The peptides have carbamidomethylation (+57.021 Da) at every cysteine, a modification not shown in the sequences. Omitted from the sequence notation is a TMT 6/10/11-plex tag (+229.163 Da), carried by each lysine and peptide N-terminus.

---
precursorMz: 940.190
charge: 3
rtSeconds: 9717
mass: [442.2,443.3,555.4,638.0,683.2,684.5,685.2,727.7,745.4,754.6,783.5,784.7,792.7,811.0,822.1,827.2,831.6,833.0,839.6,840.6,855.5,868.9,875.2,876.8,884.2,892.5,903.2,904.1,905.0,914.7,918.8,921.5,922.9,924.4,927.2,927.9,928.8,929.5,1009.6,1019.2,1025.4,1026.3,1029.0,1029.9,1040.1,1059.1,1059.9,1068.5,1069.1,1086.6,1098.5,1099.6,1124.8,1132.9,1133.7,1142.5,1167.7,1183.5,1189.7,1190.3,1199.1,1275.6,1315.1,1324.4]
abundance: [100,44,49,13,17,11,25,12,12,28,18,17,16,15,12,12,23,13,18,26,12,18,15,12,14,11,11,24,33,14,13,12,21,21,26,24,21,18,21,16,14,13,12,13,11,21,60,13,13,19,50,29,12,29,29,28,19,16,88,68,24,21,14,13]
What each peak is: 442.2 (y4); 555.4 (y5); 783.5 (y7); 727.7 (y15++); 1098.5 (b9); 754.6 (b14++); 811.0 (b15++); 839.6 (b16++); 1132.9 (b22++); 1009.6 (b8-H2O or b20-H2O++); 1099.6 (b9 isotope)
Peptide call: ELDAAGQLAPLGAALGGAETVQ(deam)LPLGR (0.85); else anything else (0.15)
PTMs: deamidation on Q22
Cleavages seen: 8 of 26
From protein: Uncharacterized protein (PAPYR_3431, A0ABQ8UPL8)
Residues: 323-349
Protein's organism: Paratrimastix pyriformis
Neutral mass: 2817.548 Da
Stretches of unproven order: E1-A9, P10-G12, G17-T20, V21-Q22, P24-R27

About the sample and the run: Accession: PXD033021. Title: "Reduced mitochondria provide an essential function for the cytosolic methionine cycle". The sample was obtained from Paratrimastix pyriformis. Sample details: material: cells; tmt channels: differential centrifugation subcellular fractions (LOPIT). Proteolysis was carried out with trypsin. Run on Orbitrap Fusion, fragmented with CID. Fragment m/z values are accurate only to about 0.5.